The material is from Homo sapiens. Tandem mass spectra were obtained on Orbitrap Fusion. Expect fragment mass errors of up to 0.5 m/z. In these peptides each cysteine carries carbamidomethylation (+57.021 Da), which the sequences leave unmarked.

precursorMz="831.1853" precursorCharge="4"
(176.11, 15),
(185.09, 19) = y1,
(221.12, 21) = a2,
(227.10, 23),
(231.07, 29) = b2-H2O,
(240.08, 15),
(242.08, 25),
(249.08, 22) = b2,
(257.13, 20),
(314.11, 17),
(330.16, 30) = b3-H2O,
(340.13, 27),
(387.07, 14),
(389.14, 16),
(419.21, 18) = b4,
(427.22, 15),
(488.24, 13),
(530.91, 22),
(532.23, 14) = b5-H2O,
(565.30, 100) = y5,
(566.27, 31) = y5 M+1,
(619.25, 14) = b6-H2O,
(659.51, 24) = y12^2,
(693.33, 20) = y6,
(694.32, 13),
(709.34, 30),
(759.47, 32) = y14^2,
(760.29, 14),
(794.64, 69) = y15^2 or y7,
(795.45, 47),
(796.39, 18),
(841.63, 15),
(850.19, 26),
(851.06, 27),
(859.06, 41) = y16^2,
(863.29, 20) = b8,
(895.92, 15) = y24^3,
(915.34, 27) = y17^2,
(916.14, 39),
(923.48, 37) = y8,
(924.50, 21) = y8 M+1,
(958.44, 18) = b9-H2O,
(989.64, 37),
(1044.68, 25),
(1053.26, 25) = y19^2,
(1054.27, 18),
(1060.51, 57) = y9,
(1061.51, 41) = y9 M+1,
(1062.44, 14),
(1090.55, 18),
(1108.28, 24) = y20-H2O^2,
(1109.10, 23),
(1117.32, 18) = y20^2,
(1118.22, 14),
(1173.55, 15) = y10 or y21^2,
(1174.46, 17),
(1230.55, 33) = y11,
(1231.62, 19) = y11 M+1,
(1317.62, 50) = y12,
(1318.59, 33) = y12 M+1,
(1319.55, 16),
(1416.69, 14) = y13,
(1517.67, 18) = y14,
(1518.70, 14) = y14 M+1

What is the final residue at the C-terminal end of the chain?
Arginine, R.

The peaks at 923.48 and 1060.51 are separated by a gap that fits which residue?
They sit 137.03 apart, and that matches histidine (H) (residue mass 137.06).

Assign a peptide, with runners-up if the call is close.
FTVAMSPELIQQFLQATVSGLHETQPPSVR(+10), probability 99%